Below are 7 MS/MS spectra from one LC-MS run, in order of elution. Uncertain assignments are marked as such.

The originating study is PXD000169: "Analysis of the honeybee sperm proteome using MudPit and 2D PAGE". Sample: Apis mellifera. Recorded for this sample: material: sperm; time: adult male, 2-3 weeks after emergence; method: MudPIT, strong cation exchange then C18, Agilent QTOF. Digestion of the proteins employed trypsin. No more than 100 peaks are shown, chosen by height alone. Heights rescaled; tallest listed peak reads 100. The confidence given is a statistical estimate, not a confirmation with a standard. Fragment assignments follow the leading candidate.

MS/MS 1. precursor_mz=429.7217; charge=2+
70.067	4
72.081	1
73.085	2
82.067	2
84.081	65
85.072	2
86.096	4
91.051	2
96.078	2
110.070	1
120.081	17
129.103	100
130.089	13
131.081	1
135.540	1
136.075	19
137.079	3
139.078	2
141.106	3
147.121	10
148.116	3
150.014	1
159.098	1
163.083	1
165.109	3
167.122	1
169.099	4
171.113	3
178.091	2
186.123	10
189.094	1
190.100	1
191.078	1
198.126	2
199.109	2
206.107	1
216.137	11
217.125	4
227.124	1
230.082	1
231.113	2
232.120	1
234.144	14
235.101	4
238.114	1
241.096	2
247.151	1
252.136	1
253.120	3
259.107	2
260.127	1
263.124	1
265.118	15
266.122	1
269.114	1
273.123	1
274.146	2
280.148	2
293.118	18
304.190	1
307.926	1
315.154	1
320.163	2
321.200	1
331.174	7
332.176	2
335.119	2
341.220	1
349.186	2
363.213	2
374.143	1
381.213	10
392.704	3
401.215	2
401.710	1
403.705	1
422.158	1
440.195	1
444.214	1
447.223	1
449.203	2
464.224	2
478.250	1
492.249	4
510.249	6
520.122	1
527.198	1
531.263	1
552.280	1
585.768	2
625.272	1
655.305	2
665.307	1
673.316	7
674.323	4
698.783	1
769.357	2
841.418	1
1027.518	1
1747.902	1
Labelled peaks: 234.144 y2 +SK | 381.213 y3 +F | 510.249 y4 +E | 673.316 y5 +Y | 401.215 y6^2+ +K | 186.123 b2 +GK | 349.186 b3 +Y | 129.103 y1-H2O | 130.089 y1-NH3 | 216.137 y2-H2O | 492.249 y4-H2O | 655.305 y5-H2O | 169.099 b2-NH3 | 331.174 b3-H2O | 84.081 imm. K-NH3 | 120.081 imm. F | 136.075 imm. Y | 137.079 imm. Y isotope | 332.176 b3-H2O isotope | 401.710 y6^2+ isotope | 674.323 y5 isotope
Leading candidate: GKYEFSK (95%)

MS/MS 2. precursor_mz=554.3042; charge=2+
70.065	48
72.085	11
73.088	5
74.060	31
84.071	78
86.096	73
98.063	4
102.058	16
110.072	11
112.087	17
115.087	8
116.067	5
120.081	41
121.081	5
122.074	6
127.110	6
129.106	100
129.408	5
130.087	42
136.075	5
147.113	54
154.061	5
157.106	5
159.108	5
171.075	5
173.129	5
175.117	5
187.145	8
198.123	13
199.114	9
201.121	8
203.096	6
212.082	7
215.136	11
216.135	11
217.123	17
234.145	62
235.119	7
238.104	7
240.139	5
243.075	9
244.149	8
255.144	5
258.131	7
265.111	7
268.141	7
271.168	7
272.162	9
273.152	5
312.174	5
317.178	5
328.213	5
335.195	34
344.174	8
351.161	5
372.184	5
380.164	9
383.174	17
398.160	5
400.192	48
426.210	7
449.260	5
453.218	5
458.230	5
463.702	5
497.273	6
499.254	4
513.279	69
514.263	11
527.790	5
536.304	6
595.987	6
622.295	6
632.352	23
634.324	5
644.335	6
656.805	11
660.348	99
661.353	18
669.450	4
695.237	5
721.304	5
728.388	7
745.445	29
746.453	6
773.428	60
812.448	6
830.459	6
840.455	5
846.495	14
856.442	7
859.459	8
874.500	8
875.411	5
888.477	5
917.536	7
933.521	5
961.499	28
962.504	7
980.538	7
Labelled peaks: no ion series assigned
Leading candidate: not identified

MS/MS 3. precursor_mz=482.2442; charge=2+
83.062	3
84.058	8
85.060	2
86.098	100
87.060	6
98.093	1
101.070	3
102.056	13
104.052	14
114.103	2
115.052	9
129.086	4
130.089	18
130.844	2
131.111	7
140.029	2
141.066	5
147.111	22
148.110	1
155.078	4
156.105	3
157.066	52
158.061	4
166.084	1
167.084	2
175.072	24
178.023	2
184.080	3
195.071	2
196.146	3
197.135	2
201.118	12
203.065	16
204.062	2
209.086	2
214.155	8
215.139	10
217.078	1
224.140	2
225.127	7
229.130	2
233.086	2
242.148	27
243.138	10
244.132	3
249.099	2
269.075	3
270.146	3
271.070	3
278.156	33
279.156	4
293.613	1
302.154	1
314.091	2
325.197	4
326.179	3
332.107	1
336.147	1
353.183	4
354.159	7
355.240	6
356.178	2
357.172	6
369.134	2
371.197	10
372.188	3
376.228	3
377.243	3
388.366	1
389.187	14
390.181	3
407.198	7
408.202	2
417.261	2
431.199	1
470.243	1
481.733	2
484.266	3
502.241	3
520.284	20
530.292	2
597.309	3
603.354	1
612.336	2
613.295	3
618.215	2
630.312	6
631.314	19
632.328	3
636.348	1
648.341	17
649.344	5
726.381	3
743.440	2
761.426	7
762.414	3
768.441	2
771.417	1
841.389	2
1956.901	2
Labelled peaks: 147.111 y1 +K | 278.156 y2 +M | 407.198 y3 +E | 520.284 y4 +L | 648.341 y5 +Q | 761.426 y6 +I | 203.065 b2 +SD | 130.089 y1-NH3 | 389.187 y3-H2O | 631.314 y5-NH3 | 175.072 a2 | 214.155 int(IQ-CO) | 215.139 int(LE-CO) | 225.127 int(LE-H2O) | 242.148 int(IQ) | 243.138 int(LE) | 353.183 int(QLE-H2O) | 355.240 int(IQL) | 371.197 int(QLE) | 502.241 int(QLEM) | 86.098 imm. L/I | 101.070 imm. Q | 102.056 imm. E | 104.052 imm. M | 279.156 y2 isotope | 408.202 y3 isotope | 632.328 y5-NH3 isotope | 649.344 y5 isotope
Leading candidate: SDIQLEMK (95%)

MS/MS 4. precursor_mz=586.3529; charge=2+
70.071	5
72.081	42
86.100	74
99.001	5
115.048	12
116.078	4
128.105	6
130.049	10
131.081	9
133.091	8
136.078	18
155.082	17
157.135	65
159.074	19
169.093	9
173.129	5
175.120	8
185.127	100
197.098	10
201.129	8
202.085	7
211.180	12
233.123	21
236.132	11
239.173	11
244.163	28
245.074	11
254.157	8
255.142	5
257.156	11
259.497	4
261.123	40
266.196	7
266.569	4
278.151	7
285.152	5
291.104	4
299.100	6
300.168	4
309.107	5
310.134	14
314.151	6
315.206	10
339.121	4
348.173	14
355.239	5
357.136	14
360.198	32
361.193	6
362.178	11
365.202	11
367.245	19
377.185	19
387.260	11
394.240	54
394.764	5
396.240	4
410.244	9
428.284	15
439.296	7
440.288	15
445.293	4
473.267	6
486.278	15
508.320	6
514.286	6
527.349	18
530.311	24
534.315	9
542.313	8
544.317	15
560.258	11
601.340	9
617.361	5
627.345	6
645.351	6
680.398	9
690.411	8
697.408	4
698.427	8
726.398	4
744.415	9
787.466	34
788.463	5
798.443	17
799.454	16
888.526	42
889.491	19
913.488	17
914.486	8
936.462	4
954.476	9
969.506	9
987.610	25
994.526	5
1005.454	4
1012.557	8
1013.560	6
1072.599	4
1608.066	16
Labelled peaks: 244.163 y2 +PK | 315.206 y3 +A | 428.284 y4 +L | 527.349 y5 +V | 690.411 y6 +Y | 787.466 y7 +P | 394.240 y7^2+ | 888.526 y8 +T | 987.610 y9 +V | 185.127 b2 +AL | 645.351 b6 | 744.415 b7 +V | 542.313 y10-NH3^2+ | 266.196 b3-H2O | 367.245 b4-H2O | 627.345 b6-H2O | 726.398 b7-H2O | 157.135 a2 | 617.361 a6 | 473.267 int(PYVL) | 544.317 int(PYVLA) | 72.081 imm. V | 136.078 imm. Y | 788.463 y7 isotope
Leading candidate: ALVTPYVLAPK (95%)

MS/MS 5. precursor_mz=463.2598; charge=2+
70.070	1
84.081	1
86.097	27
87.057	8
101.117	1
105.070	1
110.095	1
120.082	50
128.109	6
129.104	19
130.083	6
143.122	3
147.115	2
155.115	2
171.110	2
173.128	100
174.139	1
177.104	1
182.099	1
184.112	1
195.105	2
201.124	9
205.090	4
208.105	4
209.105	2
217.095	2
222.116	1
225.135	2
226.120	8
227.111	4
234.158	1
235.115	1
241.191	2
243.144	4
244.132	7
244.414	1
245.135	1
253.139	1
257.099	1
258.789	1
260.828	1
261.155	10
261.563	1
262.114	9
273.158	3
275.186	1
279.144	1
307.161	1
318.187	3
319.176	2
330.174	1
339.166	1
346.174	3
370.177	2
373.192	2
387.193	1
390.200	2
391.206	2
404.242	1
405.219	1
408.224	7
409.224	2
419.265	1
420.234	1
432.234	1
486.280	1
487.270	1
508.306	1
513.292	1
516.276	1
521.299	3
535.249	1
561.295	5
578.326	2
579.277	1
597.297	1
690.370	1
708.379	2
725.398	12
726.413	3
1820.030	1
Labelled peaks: 147.115 y1 +K | 261.155 y2 +N | 408.224 y3 +F | 521.299 y4 +I | 578.326 y5 +G | 725.398 y6 +F | 201.124 b2 +SI | 405.219 b4 +FG | 129.104 y1-H2O | 130.083 y1-NH3 | 243.144 y2-H2O | 244.132 y2-NH3 | 391.206 y3-NH3 | 561.295 y5-NH3 | 708.379 y6-NH3 | 330.174 b3-H2O | 387.193 b4-H2O | 173.128 a2 | 171.110 int(GI) | 262.114 int(FN) | 84.081 imm. K-NH3 | 86.097 imm. L/I | 87.057 imm. N | 120.082 imm. F | 245.135 y2-NH3 isotope | 409.224 y3 isotope | 726.413 y6 isotope
Leading candidate: SIFGIFNK (95%)

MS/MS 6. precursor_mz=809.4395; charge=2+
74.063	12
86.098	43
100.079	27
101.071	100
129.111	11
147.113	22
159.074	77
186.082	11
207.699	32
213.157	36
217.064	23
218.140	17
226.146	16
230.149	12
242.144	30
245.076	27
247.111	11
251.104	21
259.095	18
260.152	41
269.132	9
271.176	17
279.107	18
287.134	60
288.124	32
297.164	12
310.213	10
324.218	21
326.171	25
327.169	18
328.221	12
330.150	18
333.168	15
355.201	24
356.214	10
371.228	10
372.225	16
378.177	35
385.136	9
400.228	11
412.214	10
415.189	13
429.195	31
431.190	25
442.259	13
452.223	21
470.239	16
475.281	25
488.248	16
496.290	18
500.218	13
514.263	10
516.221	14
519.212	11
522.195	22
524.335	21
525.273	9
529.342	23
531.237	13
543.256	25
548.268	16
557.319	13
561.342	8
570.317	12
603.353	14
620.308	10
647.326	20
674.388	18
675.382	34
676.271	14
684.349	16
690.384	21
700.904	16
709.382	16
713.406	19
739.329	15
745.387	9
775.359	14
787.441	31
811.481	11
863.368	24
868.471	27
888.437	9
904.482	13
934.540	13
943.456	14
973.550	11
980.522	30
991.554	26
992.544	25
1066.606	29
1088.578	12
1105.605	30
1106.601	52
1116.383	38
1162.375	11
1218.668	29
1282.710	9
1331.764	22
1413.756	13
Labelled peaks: 147.113 y1 +K | 674.388 y6 | 787.441 y7 +I | 934.540 y8 +F | 991.554 y9 +G | 496.290 y9^2+ | 1105.605 y10 +N | 1218.668 y11 +I | 1331.764 y12 +I | 159.074 b2 +TG | 287.134 b3 +Q | 400.228 b4 +I | 684.349 b7 +ING | 442.259 y4-H2O | 973.550 y9-H2O | 1088.578 y10-NH3 | 269.132 b3-H2O | 372.225 a4 | 429.195 int(DEIA) | 86.098 imm. L/I | 101.071 imm. Q | 992.544 y9 isotope
Leading candidate: TGQIINGFIVDEIAK (95%)

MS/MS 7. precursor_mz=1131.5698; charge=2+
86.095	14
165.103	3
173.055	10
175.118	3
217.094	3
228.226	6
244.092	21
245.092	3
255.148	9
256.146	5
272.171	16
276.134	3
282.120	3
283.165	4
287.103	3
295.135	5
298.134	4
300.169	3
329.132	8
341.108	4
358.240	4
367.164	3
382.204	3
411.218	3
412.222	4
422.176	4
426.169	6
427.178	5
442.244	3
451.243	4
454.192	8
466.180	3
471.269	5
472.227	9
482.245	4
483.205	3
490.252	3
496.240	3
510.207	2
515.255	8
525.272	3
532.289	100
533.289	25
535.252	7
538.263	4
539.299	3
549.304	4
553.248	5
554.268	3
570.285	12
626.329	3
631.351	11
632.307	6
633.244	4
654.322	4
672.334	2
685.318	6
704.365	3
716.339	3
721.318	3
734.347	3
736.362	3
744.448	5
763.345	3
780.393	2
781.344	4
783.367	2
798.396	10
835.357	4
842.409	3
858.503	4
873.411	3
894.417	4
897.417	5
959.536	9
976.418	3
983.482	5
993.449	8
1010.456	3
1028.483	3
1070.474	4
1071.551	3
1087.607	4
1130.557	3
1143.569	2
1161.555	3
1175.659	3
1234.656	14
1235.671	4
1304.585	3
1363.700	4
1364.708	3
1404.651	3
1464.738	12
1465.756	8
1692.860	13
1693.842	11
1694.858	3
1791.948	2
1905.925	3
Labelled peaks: no ion series assigned
Leading candidate: no peptide assigned